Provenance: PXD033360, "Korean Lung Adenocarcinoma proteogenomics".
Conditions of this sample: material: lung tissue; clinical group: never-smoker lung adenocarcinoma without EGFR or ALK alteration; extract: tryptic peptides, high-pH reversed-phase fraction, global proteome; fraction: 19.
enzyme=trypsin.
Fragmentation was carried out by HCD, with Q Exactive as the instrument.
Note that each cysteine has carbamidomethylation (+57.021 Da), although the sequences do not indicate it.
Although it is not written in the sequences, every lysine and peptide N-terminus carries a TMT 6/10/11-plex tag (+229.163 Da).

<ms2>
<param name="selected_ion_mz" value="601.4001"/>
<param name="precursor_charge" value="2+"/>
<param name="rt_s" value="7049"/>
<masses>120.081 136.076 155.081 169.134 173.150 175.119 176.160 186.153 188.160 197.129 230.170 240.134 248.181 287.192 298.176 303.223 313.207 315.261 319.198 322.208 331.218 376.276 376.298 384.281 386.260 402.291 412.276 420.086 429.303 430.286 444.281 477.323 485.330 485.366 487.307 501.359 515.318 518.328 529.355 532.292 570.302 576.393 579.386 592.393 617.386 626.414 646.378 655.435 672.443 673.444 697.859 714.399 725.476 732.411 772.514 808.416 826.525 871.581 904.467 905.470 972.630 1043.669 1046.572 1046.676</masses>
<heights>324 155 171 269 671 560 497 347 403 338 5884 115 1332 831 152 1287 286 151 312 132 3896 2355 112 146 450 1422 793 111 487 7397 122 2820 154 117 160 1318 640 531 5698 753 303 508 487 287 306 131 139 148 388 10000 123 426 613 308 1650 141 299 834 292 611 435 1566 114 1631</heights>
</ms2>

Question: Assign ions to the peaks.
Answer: 169.134 (int VP-CO), 197.129 (int VP), 230.170 (tag ion), 298.176 (int PVT), 303.223 (a1), 331.218 (b1), 376.276 (y1), 402.291 (a2), 412.276 (b2-H2O), 430.286 (b2), 477.323 (y2), 501.359 (a3), 529.355 (b3), 576.393 (y3), 592.393 (precursor-H2O 2+), 626.414 (b4), 655.435 (y4-H2O), 673.444 (y4), 725.476 (b5), 772.514 (y5), 826.525 (b6), 871.581 (y6)

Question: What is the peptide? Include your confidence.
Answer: TVVPVTK (confidence 99%)

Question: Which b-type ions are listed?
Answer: b1, b2, b3, b4, b5 and b6.

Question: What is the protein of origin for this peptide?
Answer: Ketimine reductase mu-crystallin (CRYM, Q14894), residues 48 to 54.

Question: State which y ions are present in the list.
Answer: y1, y2, y3, y4, y5 and y6.

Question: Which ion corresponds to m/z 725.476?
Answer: The ion b5 gives the peak at m/z 725.476; it corresponds to the first 5 residues (TVVPV), charge 1+.